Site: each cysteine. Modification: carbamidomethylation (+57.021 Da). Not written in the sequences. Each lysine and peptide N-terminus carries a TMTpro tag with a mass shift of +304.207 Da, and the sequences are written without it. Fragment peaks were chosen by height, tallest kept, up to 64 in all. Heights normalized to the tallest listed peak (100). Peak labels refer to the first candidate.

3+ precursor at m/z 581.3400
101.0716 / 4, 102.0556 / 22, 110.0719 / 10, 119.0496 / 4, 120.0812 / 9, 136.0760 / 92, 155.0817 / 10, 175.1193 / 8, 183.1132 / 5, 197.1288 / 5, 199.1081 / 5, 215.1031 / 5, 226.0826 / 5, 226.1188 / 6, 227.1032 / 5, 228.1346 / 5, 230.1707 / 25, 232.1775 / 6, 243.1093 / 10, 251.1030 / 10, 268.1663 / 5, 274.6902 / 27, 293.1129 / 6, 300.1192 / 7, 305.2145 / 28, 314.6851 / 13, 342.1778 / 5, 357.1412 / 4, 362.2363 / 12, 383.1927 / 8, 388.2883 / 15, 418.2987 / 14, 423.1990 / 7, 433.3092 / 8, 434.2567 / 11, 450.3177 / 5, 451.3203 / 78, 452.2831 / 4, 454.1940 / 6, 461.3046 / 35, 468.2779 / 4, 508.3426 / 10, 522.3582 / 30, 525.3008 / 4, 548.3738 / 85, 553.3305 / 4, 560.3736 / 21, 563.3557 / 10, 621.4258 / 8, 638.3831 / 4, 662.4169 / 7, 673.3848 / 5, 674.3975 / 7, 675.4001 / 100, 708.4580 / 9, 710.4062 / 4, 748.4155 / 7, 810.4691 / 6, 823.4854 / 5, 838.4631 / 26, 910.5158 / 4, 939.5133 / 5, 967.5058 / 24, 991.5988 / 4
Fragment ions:
* 102.0556 = imm. E
* 136.0760 = imm. Y
* 215.1031 = VD internal
* 228.1346 = LN internal
* 274.6902 = y2++
* 293.1129 = YE internal
* 305.2145 = cleaved tag
* 362.2363 = b1
* 433.3092 = a2
* 451.3203 = y1
* 461.3046 = b2
* 525.3008 = y6-H2O++
* 548.3738 = y2
* 560.3736 = b3
* 662.4169 = y3
* 675.4001 = b4
* 810.4691 = a5
* 838.4631 = b5
* 939.5133 = a6
* 967.5058 = b6
Call: GVVDYELNPK
ID confidence: 0.99
Lower-ranked matches: n/a
Molecular formula: C67[13C]14H130N14[15N]4O23
Observed mass: 1740.998 Da
Order not fixed by the main ion series: none

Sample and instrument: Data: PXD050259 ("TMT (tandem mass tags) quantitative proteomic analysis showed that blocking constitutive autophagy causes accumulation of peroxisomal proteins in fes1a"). Sample species: Arabidopsis thaliana. Sample details: material: seedlings; medium: MS solid medium. Proteins were subjected to digestion with trypsin. Fragmentation by HCD; spectra measured on Q Exactive HF.